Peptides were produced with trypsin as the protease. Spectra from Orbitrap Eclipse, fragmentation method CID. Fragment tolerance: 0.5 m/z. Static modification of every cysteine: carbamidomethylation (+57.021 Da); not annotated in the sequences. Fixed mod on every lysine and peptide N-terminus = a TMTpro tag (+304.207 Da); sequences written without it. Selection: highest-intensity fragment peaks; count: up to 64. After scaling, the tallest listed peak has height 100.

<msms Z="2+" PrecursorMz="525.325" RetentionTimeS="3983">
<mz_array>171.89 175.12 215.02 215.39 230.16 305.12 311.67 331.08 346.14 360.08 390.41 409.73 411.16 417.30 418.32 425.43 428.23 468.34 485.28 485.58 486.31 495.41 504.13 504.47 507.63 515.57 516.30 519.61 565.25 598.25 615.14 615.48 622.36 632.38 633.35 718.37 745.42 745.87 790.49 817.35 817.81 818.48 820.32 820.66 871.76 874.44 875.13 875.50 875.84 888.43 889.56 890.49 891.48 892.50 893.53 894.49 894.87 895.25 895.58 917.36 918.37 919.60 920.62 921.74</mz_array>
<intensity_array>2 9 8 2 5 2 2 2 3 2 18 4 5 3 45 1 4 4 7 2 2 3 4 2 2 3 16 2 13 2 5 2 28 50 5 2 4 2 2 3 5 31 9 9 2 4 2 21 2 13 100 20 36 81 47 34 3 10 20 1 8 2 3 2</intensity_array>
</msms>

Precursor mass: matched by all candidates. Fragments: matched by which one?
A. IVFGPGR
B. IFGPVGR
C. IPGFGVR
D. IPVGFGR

Answer B: IFGPVGR. Totals of matched b and y ions: 5 for A, 11 for B, 6 for C and 6 for D.

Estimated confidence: 99%
Assignments: 175.12: y1 | 390.41: a1 | 411.16: y4-NH3 | 418.32: b1 | 428.23: y4 | 485.28: y5 | 516.30: parent-H2O^2+ | 565.25: b2 | 622.36: b3 | 632.38: y6 | 633.35: y6 M+1 | 790.49: a5 | 818.48: b5 | 875.50: b6